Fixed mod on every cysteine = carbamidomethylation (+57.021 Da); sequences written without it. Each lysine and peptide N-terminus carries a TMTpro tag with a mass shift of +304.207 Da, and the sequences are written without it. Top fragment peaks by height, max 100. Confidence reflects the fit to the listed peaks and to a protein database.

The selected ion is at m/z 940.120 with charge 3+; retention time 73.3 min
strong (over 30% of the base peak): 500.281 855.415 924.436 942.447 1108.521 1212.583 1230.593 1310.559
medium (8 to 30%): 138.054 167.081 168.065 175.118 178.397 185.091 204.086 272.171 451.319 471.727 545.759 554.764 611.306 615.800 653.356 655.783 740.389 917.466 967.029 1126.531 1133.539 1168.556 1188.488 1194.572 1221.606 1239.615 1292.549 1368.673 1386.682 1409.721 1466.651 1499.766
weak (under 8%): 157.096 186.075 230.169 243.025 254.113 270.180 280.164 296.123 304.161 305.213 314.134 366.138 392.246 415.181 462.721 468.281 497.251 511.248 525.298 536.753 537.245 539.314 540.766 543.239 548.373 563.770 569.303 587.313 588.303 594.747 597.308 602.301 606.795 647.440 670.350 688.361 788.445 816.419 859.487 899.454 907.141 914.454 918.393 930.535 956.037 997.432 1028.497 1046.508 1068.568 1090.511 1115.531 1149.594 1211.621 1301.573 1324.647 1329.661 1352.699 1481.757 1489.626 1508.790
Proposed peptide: SFNSDSPSIIGVPS(ph)ETQTSPVER [moderate, 75%] / SFNSDSPSIIGVPSET(ph)QTSPVER [very low, 20%]
Identified fragments under the best match: 157.096: int. GV | 167.081: int. SP-H2O | 175.118: y1 | 185.091: int. SP | 270.180: int. IGV | 304.161: y2 | 305.213: intact tag | 392.246: b1 | 468.281: int. PSIIG | 500.281: y4 | 539.314: b2 | 569.303: y5-H2O | 587.313: y5 | 606.795: y11-H3PO4 2+ | 653.356: b3 | 655.783: y11 2+ | 670.350: y6-H2O | 688.361: y6 | 740.389: b4 | 816.419: y7 | 855.415: b5 | 899.454: y8-H2O | 914.454: a6 | 917.466: y8 | 924.436: b6-H2O | 942.447: b6 | 1028.497: y9-H2O | 1046.508: y9 | 1108.521: b8-H2O | 1115.531: y10-H3PO4 | 1126.531: b8 | 1211.621: a9 | 1212.583: y11-H3PO4 | 1221.606: b9-H2O | 1239.615: b9 | 1292.549: y11-H2O | 1310.559: y11 | 1352.699: b10 | 1368.673: y13-H3PO4 | 1409.721: b11 | 1466.651: y13 | 1481.757: y14-H3PO4 | 1508.790: b12

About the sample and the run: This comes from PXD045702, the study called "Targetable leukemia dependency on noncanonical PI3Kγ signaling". Organism(s): Homo sapiens. Proteins were proteolysed with trypsin. The spectra come from Orbitrap Fusion Lumos, and fragmentation was by HCD.